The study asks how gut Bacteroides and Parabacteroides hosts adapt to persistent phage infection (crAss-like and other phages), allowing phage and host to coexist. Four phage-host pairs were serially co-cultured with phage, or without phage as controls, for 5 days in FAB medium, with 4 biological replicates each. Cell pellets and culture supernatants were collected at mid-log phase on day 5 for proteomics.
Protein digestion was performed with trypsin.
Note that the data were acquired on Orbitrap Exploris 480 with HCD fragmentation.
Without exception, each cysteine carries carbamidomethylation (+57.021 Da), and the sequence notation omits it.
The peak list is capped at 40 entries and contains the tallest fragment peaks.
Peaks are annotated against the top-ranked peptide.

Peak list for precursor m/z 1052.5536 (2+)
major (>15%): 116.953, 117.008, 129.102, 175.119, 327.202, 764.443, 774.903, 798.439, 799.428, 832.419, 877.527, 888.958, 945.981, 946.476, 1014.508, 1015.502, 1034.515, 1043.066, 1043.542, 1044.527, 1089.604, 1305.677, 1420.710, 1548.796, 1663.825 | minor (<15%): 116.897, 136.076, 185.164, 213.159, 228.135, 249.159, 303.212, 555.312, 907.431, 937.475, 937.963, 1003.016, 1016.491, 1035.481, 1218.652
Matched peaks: y1 +R = 175.12 | y2 +K = 303.21 | y6 = 764.44 | y7 +I = 877.53 | y9 +PD = 1089.60 | y10 +E = 1218.65 | y11 +S = 1305.68 | y12 +D = 1420.71 | y13 +K = 1548.80 | y13²⁺ = 774.90 | y14 +D = 1663.83 | y14²⁺ = 832.42 | y15²⁺ +L = 888.96 | y16²⁺ +N = 945.98 | b2 +VI = 213.16 | b3 +N = 327.20 | b5 +LD = 555.31 | b7 +KD = 798.44 | b9 +SE = 1014.51 | y16-NH3²⁺ = 937.48 | a2 = 185.16 | prec-NH3²⁺ = 1043.54 | internal-IN = 228.14 | imm Y = 136.08 | y16²⁺ 13C = 946.48
ID: VINLDKDSEPDIYNAIKR isolated at M+1, 90%
Modifications: none
Theoretical neutral mass: 2102.1008 Da
Share of listed intensity explained: 74%
Bond coverage: 12 of 17
Order taken from the database: V1-I2, P10-D11, Y13-I16